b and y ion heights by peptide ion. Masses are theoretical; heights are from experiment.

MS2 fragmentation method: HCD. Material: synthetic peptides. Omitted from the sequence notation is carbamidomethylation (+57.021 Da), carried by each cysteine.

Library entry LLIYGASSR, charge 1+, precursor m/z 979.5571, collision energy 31
    175.119 = 930 y1
    227.175 = 1000 b2
    262.151 = 290 y2
    340.259 = 650 b3
    477.242 = 280 y5
    631.381 = 290 b6
    640.305 = 300 y6

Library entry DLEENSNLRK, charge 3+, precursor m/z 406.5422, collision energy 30
    147.113 = 842 y1
    229.118 = 456 b2
    303.214 = 246 y2
    309.190 = 298 y5^2+
    366.212 = 351 y6^2+
    416.298 = 544 y3
    430.733 = 491 y7^2+
    495.254 = 684 y8^2+
    530.341 = 526 y4
    617.373 = 719 y5
    731.416 = 1000 y6
    860.458 = 105 y7

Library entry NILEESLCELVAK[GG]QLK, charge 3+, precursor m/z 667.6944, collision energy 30
    147.113 = 180 y1
    228.134 = 790 b2
    260.197 = 140 y2
    341.218 = 220 b3
    388.255 = 210 y3
    400.753 = 90 y6^2+
    470.261 = 70 b4
    599.304 = 70 b5
    601.832 = 100 y9^2+
    630.393 = 310 y4
    658.374 = 90 y10^2+
    686.336 = 60 b6
    701.430 = 830 y5
    701.890 = 160 y11^2+
    766.411 = 190 y12^2+
    800.499 = 690 y6
    830.932 = 400 y13^2+
    887.474 = 1000 y14^2+
    913.583 = 390 y7
    1042.625 = 280 y8
    1202.656 = 480 y9
    1315.740 = 80 y10
    1402.772 = 110 y11

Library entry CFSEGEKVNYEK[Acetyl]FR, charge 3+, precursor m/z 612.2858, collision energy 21
    308.106 = 160 b2
    392.703 = 10 y5^2+
    395.138 = 40 b3
    449.725 = 30 y6^2+
    469.208 = 10 b8^2+
    492.293 = 20 y3
    526.229 = 10 b9^2+
    563.306 = 10 y8^2+
    621.336 = 40 y4
    627.828 = 10 y9^2+
    656.338 = 190 y10^2+
    720.859 = 130 y11^2+
    764.376 = 1000 y12^2+
    784.399 = 40 y5
    837.910 = 70 y13^2+
    898.442 = 50 y6
    937.408 = 10 b8
    997.510 = 40 y7

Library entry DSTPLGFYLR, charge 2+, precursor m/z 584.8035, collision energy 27
    175.119 = 20 y1
    203.066 = 30 b2
    288.203 = 20 y2
    304.114 = 20 b3
    433.250 = 1000 y7^2+
    451.266 = 70 y3
    483.774 = 190 y8^2+
    598.335 = 60 y4
    655.356 = 430 y5
    768.440 = 140 y6
    865.493 = 770 y7
    966.541 = 30 y8

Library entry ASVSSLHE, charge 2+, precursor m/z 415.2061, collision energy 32
    159.076 = 200 b2
    285.119 = 1000 y2
    398.203 = 120 y3
    485.235 = 140 y4
    572.267 = 740 y5
    671.336 = 170 y6
    758.368 = 90 y7

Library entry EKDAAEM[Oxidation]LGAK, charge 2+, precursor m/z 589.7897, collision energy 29
    147.113 = 260 y1
    218.150 = 90 y2
    258.145 = 100 b2
    275.171 = 180 y3
    373.172 = 170 b3
    388.255 = 90 y4
    444.209 = 40 b4
    525.268 = 360 y10^2+
    535.291 = 120 y5
    664.333 = 310 y6
    735.371 = 540 y7
    806.408 = 410 y8
    904.408 = 40 b8
    921.435 = 1000 y9
    961.430 = 30 b9
    1032.467 = 30 b10

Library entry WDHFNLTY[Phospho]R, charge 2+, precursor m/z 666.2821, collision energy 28
    175.119 = 40 y1
    302.114 = 20 b2
    418.149 = 20 y2
    439.172 = 220 b3
    515.729 = 1000 y7^2+
    519.196 = 130 y3
    573.242 = 240 y8^2+
    586.241 = 50 b4
    632.280 = 120 y4
    700.284 = 20 b5
    746.323 = 420 y5
    813.368 = 50 b6
    893.392 = 470 y6
    1030.451 = 100 y7
    1145.478 = 50 y8

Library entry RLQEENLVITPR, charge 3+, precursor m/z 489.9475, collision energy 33
    175.119 = 70 y1
    243.655 = 10 y4^2+
    270.192 = 70 b2
    272.172 = 120 y2
    328.672 = 20 b5^2+
    373.219 = 210 y3
    385.693 = 20 b6^2+
    398.251 = 140 b3
    442.235 = 50 b7^2+
    486.303 = 1000 y4
    527.294 = 150 b4
    585.372 = 470 y5
    656.336 = 180 b5
    698.456 = 50 y6
    770.379 = 640 b6
    812.499 = 30 y7
    883.463 = 280 b7
    982.532 = 40 b8

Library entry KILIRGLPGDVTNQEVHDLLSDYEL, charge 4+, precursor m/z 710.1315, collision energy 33
    132.102 = 1000 y1
    242.186 = 42 b2
    261.145 = 158 y2
    397.784 = 74 b7^2+
    424.208 = 32 y3
    446.311 = 32 b8^2+
    474.821 = 21 b9^2+
    532.335 = 411 b10^2+
    581.869 = 432 b11^2+
    624.355 = 53 b17^3+
    632.393 = 263 b12^2+
    662.697 = 853 b18^3+
    689.414 = 126 b13^2+
    700.392 = 600 b19^3+
    738.086 = 211 b20^3+
    753.444 = 116 b14^2+
    767.097 = 84 b21^3+
    794.561 = 232 b7
    805.439 = 432 b22^3+
    817.965 = 116 b15^2+
    859.794 = 32 b23^3+
    867.499 = 84 b16^2+
    936.029 = 105 b17^2+
    993.542 = 211 b18^2+
    1050.084 = 358 b19^2+
    1063.662 = 147 b10
    1106.626 = 221 b20^2+
    1150.142 = 32 b21^2+
    1162.731 = 84 b11
    1207.656 = 631 b22^2+
    1263.778 = 32 b12
    1289.187 = 32 b23^2+

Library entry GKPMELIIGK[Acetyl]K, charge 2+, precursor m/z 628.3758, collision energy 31
    147.113 = 60 y1
    186.124 = 330 b2
    283.176 = 20 b3
    317.218 = 60 y2
    374.240 = 250 y3
    487.324 = 270 y4
    535.818 = 1000 y9^2+
    543.260 = 10 b5
    599.865 = 30 y10^2+
    600.408 = 190 y5
    656.344 = 20 b6
    713.492 = 190 y6
    769.428 = 20 b7
    842.535 = 350 y7
    882.512 = 20 b8
    973.575 = 210 y8
    1070.628 = 670 y9

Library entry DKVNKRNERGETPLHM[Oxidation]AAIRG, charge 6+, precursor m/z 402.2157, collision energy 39
    232.140 = 476 y2
    244.129 = 95 b2
    343.198 = 24 b3
    345.224 = 1000 y3
    386.200 = 143 y7^2+
    416.262 = 262 y4
    428.243 = 24 b7^2+
    442.901 = 71 b11^3+
    476.583 = 190 b12^3+
    487.299 = 333 y5
    508.934 = 119 b13^3+
    546.629 = 48 b14^3+
    570.815 = 119 b9^2+
    634.334 = 119 y6
    641.327 = 48 b16^3+
    663.847 = 71 b11^2+
    689.361 = 24 y18^3+
    714.371 = 119 b12^2+
    819.440 = 71 b14^2+

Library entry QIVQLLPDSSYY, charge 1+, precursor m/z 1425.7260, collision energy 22
    242.150 = 10 b2
    341.218 = 40 b3
    469.277 = 40 b4
    582.361 = 320 b5
    695.445 = 940 b6
    731.288 = 1000 y6
    792.498 = 20 b7
    844.372 = 300 y7
    907.525 = 50 b8
    957.456 = 100 y8
    994.557 = 90 b9
    1081.589 = 110 b10
    1085.515 = 130 y9
    1184.583 = 80 y10
    1244.652 = 140 b11

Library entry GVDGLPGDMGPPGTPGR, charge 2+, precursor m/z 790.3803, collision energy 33
    157.097 = 70 b2
    175.119 = 30 y1
    272.124 = 50 b3
    329.146 = 110 b4
    329.193 = 140 y3
    430.241 = 20 y4
    442.230 = 60 b5
    487.262 = 30 y5
    569.769 = 410 y12^2+
    584.315 = 60 y6
    681.368 = 200 y7
    738.389 = 230 y8
    869.430 = 230 y9
    984.457 = 60 y10
    1041.478 = 100 y11
    1138.531 = 1000 y12